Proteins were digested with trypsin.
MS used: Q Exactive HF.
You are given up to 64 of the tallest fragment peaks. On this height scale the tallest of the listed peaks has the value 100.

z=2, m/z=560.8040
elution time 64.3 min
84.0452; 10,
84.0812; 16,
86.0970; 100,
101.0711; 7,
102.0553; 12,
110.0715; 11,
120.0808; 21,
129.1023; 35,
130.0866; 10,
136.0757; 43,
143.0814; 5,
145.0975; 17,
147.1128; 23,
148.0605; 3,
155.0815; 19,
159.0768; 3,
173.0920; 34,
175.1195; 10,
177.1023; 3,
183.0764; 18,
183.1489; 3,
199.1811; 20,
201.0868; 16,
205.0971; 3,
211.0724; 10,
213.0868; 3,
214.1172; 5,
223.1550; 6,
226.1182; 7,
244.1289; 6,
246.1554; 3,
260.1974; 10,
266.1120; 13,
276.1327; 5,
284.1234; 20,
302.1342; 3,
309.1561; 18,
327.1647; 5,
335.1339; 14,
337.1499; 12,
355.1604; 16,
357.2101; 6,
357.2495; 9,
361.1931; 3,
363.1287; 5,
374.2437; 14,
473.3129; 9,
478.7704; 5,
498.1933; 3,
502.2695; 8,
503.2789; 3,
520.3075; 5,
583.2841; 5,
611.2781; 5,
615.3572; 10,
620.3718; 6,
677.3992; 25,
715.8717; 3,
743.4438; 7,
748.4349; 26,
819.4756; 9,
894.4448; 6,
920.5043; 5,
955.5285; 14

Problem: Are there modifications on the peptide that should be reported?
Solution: Nope.

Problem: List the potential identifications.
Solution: EATAAGFVNLK
Conf.: 99%

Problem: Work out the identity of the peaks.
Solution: 84.0452 (immonium E-H2O) | 84.0812 (immonium K-NH3) | 86.0970 (immonium L/I) | 102.0553 (a1) | 120.0808 (immonium F) | 129.1023 (y1-H2O) | 130.0866 (y1-NH3) | 143.0814 (int AA) | 147.1128 (y1) | 173.0920 (a2) | 177.1023 (int GF-CO) | 183.0764 (b2-H2O) | 201.0868 (b2) | 205.0971 (int GF) | 214.1172 (int VN) | 226.1182 (int ATA-H2O) | 244.1289 (int ATA) | 260.1974 (y2) | 276.1327 (int AGF) | 284.1234 (b3-H2O) | 302.1342 (b3) | 355.1604 (b4-H2O) | 357.2101 (y3-NH3) | 374.2437 (y3) | 473.3129 (y4) | 620.3718 (y5) | 677.3992 (y6) | 748.4349 (y7) | 819.4756 (y8)

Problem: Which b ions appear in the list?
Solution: b2 and b3.

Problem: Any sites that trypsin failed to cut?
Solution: None were missed.